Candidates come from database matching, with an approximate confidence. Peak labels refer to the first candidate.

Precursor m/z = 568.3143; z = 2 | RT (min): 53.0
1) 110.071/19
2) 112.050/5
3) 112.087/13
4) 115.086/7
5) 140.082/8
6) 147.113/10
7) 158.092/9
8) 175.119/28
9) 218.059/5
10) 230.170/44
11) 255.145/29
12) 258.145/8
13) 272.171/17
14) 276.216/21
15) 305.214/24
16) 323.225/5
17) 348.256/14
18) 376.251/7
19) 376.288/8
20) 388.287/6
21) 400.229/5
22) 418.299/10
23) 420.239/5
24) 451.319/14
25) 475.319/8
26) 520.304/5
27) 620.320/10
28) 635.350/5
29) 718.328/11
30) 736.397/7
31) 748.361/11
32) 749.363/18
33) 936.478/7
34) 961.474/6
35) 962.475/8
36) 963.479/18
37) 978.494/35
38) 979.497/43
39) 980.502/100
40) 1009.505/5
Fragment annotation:
  175.119 y1 +R
  272.171 y2 +P
  400.229 y3 +Q
  718.328 y6 +GC[Carbamidomethyl]T
  418.299 b1 +[TMTpro]-I
  475.319 b2 +G
  635.350 b3 +C[Carbamidomethyl]
  736.397 b4 +T
  158.092 y1-NH3
  255.145 y2-NH3
  112.087 imm(R-NH3)
  305.214 whole tag
Shortlist:
- [TMTpro]-IGC[Carbamidomethyl]TQPR (very high)
Modifications: a TMTpro tag on the N-terminus and carbamidomethylation on C3; Formula: C41[13C]7H83N13[15N]2O14S; Theoretical neutral mass: 1134.6140 Da; Mass error: +0.0 ppm; Matched intensity: 27%; Backbone bonds with an ion: 6 of 6; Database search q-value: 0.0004; Precursor neutral mass: 1134.614 Da; Residues whose order the peaks leave open: none

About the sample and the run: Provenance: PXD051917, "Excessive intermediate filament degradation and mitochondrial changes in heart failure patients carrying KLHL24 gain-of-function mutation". The biological material was derived from Homo sapiens. Digested with trypsin. Mass spectrometer Orbitrap Exploris 480, fragmentation HCD.